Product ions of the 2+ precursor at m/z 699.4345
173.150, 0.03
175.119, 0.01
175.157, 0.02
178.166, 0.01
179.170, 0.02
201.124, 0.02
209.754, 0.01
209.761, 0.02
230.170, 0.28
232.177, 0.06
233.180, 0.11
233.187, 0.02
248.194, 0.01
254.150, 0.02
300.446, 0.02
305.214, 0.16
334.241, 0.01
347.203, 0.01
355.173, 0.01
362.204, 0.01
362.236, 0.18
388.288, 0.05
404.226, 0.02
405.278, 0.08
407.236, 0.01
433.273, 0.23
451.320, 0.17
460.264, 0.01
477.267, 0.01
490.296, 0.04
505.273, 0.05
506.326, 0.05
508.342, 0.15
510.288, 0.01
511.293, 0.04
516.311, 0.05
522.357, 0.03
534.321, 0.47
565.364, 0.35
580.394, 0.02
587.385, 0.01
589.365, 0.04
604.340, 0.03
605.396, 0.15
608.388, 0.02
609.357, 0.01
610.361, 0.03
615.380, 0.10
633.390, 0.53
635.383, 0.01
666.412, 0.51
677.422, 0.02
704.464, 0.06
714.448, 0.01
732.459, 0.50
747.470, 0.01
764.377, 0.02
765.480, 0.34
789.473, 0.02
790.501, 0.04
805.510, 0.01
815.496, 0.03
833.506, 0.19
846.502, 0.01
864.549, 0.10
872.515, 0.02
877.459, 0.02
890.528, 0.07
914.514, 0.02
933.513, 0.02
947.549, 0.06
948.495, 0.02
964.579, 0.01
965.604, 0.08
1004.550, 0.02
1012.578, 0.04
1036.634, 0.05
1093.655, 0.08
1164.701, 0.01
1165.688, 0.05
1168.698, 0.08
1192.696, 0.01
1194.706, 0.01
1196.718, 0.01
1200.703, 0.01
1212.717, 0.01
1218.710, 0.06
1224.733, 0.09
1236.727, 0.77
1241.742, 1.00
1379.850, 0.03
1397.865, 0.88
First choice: [+304.2071]-GATVVTGGK[+304.2071] (confidence 99%)
Elemental formula: C49[13C]14H110N12[15N]4O18 | Monoisotopic mass: 1396.8535 Da | Mass error: +0.7 ppm | Bonds covered: 8 of 8 | From protein: Succinate-semialdehyde dehydrogenase, mitochondrial (ALDH5A1, P51649) | Location: 403-411 | Protein's organism: Homo sapiens | Measured neutral mass: 1396.854 Da
Fragment assignments: 201.124: internal TV, 305.214: whole tag, 334.241: a1, 362.236: b1, 405.278: a2, 433.273: b2, 451.320: y1, 506.326: a3, 508.342: y2, 516.311: b3-H2O, 534.321: b3, 565.364: y3, 605.396: a4, 615.380: b4-H2O, 633.390: b4, 666.412: y4, 704.464: a5, 714.448: b5-H2O, 732.459: b5, 747.470: y5-H2O, 765.480: y5, 805.510: a6, 815.496: b6-H2O, 833.506: b6, 864.549: y6, 872.515: b7-H2O, 890.528: b7, 947.549: b8, 965.604: y7, 1036.634: y8, 1397.865: precursor

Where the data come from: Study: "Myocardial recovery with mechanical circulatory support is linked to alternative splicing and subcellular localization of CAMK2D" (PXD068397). The sample comes from Homo sapiens. Digestion of the proteins employed trypsin. MS/MS acquired on Q Exactive HF-X. Fragment peaks have been charge-reduced to 1+ wherever their charge could be determined.